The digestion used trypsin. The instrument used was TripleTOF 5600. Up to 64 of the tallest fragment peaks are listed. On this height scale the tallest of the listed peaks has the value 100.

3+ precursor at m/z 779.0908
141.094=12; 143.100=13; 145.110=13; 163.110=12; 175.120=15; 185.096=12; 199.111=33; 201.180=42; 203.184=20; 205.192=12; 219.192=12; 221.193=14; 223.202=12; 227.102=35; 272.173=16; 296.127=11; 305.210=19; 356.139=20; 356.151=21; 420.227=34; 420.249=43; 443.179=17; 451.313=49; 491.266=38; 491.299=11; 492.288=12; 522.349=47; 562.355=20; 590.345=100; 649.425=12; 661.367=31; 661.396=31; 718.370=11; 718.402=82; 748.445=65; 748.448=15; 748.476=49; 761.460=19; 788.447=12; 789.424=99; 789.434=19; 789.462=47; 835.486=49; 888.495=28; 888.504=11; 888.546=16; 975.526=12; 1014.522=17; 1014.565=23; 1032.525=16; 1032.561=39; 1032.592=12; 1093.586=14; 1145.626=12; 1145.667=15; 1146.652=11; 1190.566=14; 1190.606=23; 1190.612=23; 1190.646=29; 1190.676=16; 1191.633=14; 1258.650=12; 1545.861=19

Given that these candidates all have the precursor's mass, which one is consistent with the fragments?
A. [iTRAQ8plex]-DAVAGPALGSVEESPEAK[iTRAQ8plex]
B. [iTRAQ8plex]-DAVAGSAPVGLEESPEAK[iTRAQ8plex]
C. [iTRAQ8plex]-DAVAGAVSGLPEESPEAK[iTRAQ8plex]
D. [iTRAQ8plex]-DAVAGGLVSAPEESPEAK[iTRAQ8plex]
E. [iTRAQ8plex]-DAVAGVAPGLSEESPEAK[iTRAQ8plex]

C.

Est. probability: 0.99
Interpreted peaks: 305.210 (whole tag), 443.179 (internal PEES), 451.313 (y1), 522.349 (y2), 562.355 (a3), 590.345 (b3), 718.402 (b5), 748.448 (y4), 789.434 (b6), 835.486 (y5), 888.504 (b7), 975.526 (b8), 1014.565 (b9-H2O), 1032.561 (b9), 1093.586 (y7), 1145.667 (b10), 1190.612 (y8)